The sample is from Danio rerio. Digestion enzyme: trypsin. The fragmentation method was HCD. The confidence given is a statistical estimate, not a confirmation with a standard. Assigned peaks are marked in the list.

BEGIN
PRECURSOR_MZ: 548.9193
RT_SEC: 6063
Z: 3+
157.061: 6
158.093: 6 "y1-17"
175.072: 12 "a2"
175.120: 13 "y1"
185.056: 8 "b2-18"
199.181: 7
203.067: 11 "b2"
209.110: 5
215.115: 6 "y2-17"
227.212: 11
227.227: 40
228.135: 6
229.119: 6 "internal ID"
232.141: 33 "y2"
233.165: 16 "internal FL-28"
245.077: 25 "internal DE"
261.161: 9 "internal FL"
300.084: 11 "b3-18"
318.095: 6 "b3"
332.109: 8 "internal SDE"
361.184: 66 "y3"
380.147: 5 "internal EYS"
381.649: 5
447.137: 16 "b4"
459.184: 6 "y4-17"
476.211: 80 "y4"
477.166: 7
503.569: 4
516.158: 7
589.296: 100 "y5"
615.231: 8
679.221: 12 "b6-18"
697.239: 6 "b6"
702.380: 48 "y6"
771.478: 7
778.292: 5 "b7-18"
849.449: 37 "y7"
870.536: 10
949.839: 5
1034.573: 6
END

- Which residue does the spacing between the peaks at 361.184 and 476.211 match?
  The separation is 115.027, consistent with aspartate (D) at residue mass 115.027.

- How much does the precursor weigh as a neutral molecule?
  1643.736 Da, i.e. (m/z − 1.00728) × 3.

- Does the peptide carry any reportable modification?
  Modifications to report: none.

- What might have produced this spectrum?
  DSDEYSVFLIDEGR - almost certain, 99%

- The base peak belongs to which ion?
  m/z 589.296 is due to y5, that is, the last 5 residues (IDEGR), charge 1+.